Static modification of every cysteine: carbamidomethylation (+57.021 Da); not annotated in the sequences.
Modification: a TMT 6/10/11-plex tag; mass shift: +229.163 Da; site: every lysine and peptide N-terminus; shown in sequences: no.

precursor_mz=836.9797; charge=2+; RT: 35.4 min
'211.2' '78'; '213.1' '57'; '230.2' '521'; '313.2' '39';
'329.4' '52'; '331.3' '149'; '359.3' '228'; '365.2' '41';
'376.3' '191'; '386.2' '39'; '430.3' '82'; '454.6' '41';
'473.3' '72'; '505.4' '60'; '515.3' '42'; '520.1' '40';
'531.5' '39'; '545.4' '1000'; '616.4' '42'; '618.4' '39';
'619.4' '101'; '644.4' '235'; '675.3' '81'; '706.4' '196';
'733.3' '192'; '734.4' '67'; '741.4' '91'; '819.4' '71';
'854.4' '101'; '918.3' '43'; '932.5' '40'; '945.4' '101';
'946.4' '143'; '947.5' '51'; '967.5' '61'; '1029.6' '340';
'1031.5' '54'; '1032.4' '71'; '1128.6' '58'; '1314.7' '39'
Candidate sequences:
1) EADVPLISNEK (confidence 99%)
Calculated mass: 1671.9449 Da
Intensity explained: 63%
Bond coverage: 10 of 10
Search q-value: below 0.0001
Residues whose order the peaks leave open: none
Fragment annotation:
m/z 331.3: a1
m/z 359.3: b1
m/z 376.3: y1
m/z 430.3: b2
m/z 505.4: y2
m/z 515.3: y7 2+
m/z 545.4: b3
m/z 616.4: a4
m/z 619.4: y3
m/z 644.4: b4
m/z 706.4: y4
m/z 741.4: b5
m/z 819.4: y5
m/z 854.4: b6
m/z 932.5: y6
m/z 967.5: b7
m/z 1029.6: y7
m/z 1128.6: y8
m/z 1314.7: y10

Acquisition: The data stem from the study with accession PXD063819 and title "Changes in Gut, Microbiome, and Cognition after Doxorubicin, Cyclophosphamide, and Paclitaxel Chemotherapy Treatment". This one is from Mus musculus. Cleaved with trypsin. The instrument in this experiment was Orbitrap Eclipse. The fragment scans are low resolution (about ±0.5 m/z).